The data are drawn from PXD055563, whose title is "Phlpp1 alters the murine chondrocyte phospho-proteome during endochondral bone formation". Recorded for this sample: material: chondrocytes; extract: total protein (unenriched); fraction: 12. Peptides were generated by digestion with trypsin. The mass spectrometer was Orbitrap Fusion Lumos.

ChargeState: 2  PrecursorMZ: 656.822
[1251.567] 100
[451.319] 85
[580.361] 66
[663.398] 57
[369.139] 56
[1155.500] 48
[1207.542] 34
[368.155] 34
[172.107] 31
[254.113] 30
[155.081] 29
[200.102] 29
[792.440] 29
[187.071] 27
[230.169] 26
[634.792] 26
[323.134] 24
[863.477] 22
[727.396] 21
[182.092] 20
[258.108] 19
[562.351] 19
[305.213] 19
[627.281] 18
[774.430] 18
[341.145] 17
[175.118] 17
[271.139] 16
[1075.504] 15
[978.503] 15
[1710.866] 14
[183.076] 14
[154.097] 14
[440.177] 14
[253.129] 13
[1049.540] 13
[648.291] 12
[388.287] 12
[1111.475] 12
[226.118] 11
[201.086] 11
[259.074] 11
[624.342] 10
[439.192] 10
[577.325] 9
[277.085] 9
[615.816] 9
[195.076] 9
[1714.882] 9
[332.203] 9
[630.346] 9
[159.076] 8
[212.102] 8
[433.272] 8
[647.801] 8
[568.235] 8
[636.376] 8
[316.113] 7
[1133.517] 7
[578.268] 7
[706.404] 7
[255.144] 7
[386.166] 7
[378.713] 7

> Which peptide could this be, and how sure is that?
QAADAEM(+15.99)EK(+304.21)
Certainty: almost certain
Next best: nothing close

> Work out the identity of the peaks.
172.107 a2+, 182.092 b2-H2O+, 183.076 b2-NH3+, 200.102 b2+, 253.129 b3-H2O+, 254.113 b3-NH3+, 258.108 int(AAD), 271.139 b3+, 305.213 whole tag, 316.113 int(DAE), 368.155 b4-H2O+, 369.139 b4-NH3+, 386.166 b4+, 439.192 b5-H2O+, 440.177 b5-NH3+, 451.319 y1+, 562.351 y2-H2O+, 568.235 b6-H2O+, 580.361 y2+, 663.398 y3-CH4SO+, 727.396 y3+, 792.440 y4-CH4SO+, 863.477 y5-CH4SO+, 978.503 y6-CH4SO+, 1049.540 y7-CH4SO+

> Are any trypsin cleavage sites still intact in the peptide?
No site was missed.

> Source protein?
Plectin (Plec, Q9QXS1), residues 2306 to 2314.